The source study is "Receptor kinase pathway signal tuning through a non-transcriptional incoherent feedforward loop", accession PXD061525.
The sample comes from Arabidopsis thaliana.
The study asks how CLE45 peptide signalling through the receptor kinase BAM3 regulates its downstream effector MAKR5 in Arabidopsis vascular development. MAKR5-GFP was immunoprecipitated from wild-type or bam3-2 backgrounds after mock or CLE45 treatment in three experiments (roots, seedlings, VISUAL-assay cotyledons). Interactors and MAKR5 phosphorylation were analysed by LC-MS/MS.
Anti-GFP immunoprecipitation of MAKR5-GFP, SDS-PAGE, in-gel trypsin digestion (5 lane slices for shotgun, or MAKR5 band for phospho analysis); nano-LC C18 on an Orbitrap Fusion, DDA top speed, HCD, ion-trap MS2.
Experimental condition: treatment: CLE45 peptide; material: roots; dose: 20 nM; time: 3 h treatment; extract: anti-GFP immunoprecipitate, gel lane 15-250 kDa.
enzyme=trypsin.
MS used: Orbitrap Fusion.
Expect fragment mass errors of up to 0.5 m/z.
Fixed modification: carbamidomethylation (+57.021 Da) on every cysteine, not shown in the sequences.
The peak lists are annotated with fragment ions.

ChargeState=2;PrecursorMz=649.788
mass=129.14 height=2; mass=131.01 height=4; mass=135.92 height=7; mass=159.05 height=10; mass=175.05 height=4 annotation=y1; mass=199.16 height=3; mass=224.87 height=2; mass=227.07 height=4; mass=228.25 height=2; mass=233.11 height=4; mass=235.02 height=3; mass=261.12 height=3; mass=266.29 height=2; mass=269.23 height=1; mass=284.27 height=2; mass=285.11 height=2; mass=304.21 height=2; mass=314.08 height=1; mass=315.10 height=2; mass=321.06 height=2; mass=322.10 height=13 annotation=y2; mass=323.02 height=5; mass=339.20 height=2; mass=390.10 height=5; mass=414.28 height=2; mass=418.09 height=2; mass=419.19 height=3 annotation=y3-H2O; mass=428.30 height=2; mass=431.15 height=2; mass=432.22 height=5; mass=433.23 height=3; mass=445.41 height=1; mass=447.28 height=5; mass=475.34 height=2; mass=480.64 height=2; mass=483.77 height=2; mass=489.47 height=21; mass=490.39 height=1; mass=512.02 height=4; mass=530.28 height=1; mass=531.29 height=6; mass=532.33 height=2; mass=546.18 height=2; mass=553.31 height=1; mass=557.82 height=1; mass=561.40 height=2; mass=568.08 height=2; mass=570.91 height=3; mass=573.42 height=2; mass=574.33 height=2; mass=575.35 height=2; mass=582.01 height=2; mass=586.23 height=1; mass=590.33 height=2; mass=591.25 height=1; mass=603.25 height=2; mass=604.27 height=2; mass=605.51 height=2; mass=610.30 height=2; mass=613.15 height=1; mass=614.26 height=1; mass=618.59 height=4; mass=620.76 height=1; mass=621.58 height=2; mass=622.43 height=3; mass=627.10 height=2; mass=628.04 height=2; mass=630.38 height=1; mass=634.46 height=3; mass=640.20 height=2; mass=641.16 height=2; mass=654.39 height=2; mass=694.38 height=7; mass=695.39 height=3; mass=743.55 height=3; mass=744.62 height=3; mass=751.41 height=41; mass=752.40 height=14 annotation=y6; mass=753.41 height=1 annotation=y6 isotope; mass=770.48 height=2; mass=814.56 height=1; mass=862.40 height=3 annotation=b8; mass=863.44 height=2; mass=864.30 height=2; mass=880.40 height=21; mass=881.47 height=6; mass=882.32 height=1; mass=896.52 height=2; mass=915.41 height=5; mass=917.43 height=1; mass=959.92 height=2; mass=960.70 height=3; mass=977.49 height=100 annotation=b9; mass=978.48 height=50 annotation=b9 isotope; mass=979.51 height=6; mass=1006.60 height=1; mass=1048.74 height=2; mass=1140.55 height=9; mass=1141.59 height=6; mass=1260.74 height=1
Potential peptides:
#1 QFAAEEVSDM[+15.9949]R | 0.55